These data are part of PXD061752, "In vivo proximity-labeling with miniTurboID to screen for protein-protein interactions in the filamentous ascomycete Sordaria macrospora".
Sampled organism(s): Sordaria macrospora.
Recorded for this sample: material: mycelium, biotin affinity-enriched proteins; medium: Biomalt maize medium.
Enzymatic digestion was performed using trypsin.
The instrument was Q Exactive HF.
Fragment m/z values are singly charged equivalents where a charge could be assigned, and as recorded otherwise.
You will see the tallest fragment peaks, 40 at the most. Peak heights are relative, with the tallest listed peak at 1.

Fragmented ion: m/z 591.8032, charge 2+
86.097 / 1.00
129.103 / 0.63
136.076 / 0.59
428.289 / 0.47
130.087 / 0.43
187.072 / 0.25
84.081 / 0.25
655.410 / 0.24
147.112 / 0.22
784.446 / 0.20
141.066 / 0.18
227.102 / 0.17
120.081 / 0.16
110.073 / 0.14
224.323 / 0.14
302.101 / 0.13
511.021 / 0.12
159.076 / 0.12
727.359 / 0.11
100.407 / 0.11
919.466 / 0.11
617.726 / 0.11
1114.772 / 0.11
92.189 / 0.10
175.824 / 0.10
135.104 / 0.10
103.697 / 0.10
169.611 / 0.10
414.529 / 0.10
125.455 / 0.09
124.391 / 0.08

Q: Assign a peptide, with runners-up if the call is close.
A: ADDPEGGLPALK
Probability: 99%

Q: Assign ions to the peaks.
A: [(147.112, "y1+"), (428.289, "y4+"), (655.410, "y7+"), (784.446, "y8+"), (187.072, "b2+"), (302.101, "b3+"), (129.103, "y1-H2O+"), (130.087, "y1-NH3+"), (159.076, "a2+"), (227.102, "int PE"), (84.081, "imm. K-NH3"), (86.097, "imm. L/I")]